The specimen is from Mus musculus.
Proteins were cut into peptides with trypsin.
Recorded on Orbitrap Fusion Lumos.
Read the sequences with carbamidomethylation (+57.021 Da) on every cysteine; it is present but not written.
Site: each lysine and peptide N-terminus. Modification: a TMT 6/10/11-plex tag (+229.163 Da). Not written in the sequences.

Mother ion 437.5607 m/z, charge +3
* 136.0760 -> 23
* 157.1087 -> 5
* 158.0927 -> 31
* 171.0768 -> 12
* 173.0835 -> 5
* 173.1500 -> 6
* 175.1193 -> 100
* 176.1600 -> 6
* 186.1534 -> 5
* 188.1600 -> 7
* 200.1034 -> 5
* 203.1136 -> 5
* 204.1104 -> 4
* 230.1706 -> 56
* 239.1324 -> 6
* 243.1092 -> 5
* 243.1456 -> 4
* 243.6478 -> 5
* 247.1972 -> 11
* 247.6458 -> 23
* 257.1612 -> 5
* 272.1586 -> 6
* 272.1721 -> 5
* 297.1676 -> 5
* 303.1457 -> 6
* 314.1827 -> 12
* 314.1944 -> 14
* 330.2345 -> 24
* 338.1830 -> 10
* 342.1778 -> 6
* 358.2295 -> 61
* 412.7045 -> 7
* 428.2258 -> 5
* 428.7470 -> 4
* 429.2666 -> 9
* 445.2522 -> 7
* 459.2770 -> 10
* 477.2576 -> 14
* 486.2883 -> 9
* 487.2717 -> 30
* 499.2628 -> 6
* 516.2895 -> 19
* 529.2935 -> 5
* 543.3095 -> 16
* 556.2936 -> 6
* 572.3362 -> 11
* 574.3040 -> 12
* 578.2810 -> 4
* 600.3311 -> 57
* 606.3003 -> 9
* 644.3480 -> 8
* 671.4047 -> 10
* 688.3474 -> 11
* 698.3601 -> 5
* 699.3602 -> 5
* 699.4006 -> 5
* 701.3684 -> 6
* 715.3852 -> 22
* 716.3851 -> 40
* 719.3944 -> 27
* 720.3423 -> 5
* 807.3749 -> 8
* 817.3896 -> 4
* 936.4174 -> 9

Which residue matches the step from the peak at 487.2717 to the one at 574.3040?
A residue mass of 87.0320, that of serine (S), matches the observed gap of 87.0323.

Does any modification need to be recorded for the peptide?
No, none to report.

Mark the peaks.
175.1193 = y1 +R, 247.6458 = y3^2 +YR, 412.7045 = y6^2 +SNE, 358.2295 = b1 +Q, 487.2717 = b2 +E, 574.3040 = b3 +S, 688.3474 = b4 +N, 817.3896 = b5 +E, 157.1087 = y1-H2O, 158.0927 = y1-NH3, 314.1944 = y2-NH3, 477.2576 = y3-NH3, 239.1324 = y3-NH3^2, 606.3003 = y4-NH3, 720.3423 = y5-NH3, 807.3749 = y6-NH3, 936.4174 = y7-NH3, 556.2936 = b3-H2O, 330.2345 = a1, 459.2770 = a2, 136.0760 = immonium Y, 230.1706 = tag ion

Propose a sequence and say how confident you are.
QESNEYRR (99%)

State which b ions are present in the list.
b1, b2, b3, b4 and b5.

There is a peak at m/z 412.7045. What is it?
m/z 412.7045 represents y6^2, namely the last 6 residues (SNEYRR), charge 2+.